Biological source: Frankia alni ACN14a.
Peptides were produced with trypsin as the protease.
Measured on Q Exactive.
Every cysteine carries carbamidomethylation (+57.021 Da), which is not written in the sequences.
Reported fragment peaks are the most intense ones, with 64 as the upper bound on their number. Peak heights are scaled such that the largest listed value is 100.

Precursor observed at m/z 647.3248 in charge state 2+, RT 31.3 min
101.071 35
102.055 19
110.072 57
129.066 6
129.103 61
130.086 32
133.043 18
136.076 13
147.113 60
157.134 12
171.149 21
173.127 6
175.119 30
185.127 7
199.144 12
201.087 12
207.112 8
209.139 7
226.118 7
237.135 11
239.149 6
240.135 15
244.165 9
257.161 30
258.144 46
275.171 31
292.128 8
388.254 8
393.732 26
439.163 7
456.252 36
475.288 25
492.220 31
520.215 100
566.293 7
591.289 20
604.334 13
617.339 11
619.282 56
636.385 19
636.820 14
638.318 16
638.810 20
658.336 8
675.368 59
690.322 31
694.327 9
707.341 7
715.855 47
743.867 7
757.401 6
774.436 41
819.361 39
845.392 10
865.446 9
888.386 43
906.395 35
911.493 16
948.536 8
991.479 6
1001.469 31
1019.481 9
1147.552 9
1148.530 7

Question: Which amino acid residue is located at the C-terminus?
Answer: The residue is lysine (K).

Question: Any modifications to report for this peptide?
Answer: Yes. To be listed: cyclisation to pyroglutamate on the N-terminus.

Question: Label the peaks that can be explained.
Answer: {"y1 +K": 147.113, "y2 +Q": 275.171, "y3 +L": 388.254, "y4 +S": 475.288, "y5 +E": 604.334, "y6 +A": 675.368, "y7 +V": 774.436, "y8 +H": 911.493, "y8²⁺": 456.252, "b5": 520.215, "b6 +V": 619.282, "b7 +A": 690.322, "b8 +E": 819.361, "b9 +S": 906.395, "b10 +L": 1019.481, "y1-H2O": 129.103, "y1-NH3": 130.086, "y2-H2O": 257.161, "y2-NH3": 258.144, "y6-NH3": 658.336, "b9-H2O": 888.386, "b10-H2O": 1001.469, "a3": 226.118, "a5": 492.220, "a6": 591.289, "a10": 991.479, "precursor-H2O²⁺": 638.318, "precursor-NH3²⁺": 638.810, "int AE": 201.087, "int HV-CO": 209.139, "int HV": 237.135, "imm Q": 101.071, "imm E": 102.055, "imm H": 110.072}

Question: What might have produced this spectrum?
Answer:
1) (pyro)-QAAEHVAESLQK: near certain, 99%